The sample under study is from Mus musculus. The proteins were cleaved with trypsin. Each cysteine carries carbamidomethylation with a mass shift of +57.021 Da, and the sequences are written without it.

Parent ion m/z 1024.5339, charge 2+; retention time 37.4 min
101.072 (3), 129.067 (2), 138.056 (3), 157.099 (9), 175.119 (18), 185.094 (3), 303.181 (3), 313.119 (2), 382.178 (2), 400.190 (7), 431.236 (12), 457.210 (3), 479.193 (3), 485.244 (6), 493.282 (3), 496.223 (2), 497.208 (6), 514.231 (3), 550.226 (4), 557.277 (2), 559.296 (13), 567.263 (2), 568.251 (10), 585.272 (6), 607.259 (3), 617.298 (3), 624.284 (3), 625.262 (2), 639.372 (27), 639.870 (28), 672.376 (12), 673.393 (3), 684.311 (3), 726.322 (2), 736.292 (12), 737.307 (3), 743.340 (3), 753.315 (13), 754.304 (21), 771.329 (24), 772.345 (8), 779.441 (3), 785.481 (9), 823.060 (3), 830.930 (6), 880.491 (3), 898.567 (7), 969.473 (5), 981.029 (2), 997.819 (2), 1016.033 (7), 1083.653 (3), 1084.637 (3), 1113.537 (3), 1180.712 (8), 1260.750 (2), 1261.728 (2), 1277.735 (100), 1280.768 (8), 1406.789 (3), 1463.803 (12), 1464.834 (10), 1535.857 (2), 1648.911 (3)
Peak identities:
Q immonium: 101.072
GA internal: 129.067
a2: 157.099
y1: 175.119
b2: 185.094
y2: 303.181
b4-H2O: 382.178
b4: 400.190
y3: 431.236
b5: 457.210
PPGQL internal: 493.282
b6-H2O: 496.223
b6-NH3: 497.208
b6: 514.231
y4: 559.296
b7-H2O: 567.263
b7-NH3: 568.251
b7: 585.272
b8-H2O: 624.284
b8-NH3: 625.262
y11^2+: 639.372
y11^2+ isotope: 639.870
y5: 672.376
a9: 743.340
b9-H2O: 753.315
b9-NH3: 754.304
b9: 771.329
y6: 785.481
y7: 898.567
y19^2+: 981.029
precursor-NH3^2+: 1016.033
y9: 1083.653
y11: 1277.735
y12: 1406.789
y13: 1463.803
y16: 1648.911
Match: SPTNGGAGEPPGQLLLQQQR
How sure: almost certain, 99%
Mods: none
Precursor mass error: +4.2 ppm
Intensity explained: 76%
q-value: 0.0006
Protein match: Tubulin polyglutamylase complex subunit 1 (Tpgs1, Q99MS8)
Organism: Mus musculus
Measured neutral mass: 2047.053 Da
Order taken from the database: T3-N4, G12-Q13